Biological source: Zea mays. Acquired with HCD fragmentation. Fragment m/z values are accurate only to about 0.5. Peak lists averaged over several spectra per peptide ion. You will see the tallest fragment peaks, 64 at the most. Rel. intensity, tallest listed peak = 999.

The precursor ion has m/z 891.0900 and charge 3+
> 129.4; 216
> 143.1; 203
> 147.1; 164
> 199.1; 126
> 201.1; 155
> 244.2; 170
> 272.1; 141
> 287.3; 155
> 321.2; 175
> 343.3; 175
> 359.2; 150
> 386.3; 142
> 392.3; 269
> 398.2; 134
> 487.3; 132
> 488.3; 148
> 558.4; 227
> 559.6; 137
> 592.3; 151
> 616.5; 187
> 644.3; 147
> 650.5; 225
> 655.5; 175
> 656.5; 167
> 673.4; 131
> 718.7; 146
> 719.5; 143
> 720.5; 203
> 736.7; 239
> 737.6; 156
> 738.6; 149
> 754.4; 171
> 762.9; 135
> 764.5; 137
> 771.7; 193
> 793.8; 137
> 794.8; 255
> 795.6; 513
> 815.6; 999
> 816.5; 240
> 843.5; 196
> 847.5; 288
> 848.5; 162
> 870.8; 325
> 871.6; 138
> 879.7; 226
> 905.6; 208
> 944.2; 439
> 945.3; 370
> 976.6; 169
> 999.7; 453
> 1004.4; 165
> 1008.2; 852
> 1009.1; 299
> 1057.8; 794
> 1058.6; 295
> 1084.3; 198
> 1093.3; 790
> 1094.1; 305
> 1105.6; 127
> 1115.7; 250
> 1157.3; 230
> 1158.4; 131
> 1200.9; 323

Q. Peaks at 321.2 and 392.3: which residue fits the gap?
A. Gap: 71.1 | Match: alanine (A) | Residue mass: 71.0

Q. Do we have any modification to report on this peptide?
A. The answer is no.

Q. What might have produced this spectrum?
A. AAESQAVQEQPARAEEAGGAGAAEASSK - high

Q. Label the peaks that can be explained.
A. 147.1: y1; 321.2: y3; 392.3: y4; 592.3: y6; 720.5: y8; 905.6: y11; 1105.6: y13; 815.6: y18(2+); 879.7: y19(2+); 944.2: y20(2+); 1008.2: y21(2+); 1057.8: y22(2+); 1093.3: y23(2+); 1157.3: y24(2+); 1200.9: y25(2+); 143.1: b2; 272.1: b3; 359.2: b4; 487.3: b5; 558.4: b6; 244.2: a3 or b5(2+); 976.6: y12 or b20(2+)

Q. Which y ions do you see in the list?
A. y1, y3, y4, y6, y8, y11, y13, y18, y19, y20, y21, y22, y23, y24 and y25.

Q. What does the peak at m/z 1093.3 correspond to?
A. Identity of m/z 1093.3: y23(2+) - the last 23 residues (AVQEQPARAEEAGGAGAAEASSK), charge 2+.